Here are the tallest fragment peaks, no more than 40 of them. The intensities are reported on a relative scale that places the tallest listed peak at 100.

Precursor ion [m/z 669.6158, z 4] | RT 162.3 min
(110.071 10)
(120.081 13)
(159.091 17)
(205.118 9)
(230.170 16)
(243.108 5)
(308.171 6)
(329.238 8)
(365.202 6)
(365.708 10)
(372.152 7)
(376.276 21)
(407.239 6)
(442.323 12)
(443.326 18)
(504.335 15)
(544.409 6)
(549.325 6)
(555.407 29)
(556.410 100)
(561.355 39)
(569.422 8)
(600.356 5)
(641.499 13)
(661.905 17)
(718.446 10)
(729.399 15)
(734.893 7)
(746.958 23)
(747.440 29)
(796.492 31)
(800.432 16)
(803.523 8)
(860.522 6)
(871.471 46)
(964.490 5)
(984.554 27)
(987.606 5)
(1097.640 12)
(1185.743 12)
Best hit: [+229.1629]-LQEEAALLNQEFAEIWGQK[+229.1629], probability 99%
Modifications: a TMT 6/10/11-plex tag on the N-terminus and a TMT 6/10/11-plex tag on K19
Calculated monoisotopic mass: 2674.4372 Da
Error: -1.2 ppm
Matched intensity: 46%
Bonds covered: 11 of 18
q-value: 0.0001
Protein's organism: Felis catus
Precursor neutral mass: 2674.434 Da
Annotation:
376.276  y(1) +K[+229.1629]
504.335  y(2) +Q
561.355  y(3) +G
747.440  y(4) +W
860.522  y(5) +I
600.356  b(3) +[+229.1629]-LQE
729.399  b(4) +E
800.432  b(5) +A
871.471  b(6) +A
984.554  b(7) +L
1097.640  b(8) +L
365.708  y(4)-NH3^2+
243.108  internal NQ
372.152  internal NQE
120.081  imm(F)
159.091  imm(W)
230.170  tag ion

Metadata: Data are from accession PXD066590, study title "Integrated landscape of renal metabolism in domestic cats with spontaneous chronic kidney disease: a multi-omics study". Organism: Felis catus. Sample conditions: material: kidney medulla. Proteins were cut into peptides with trypsin. Measured on Orbitrap Fusion Lumos.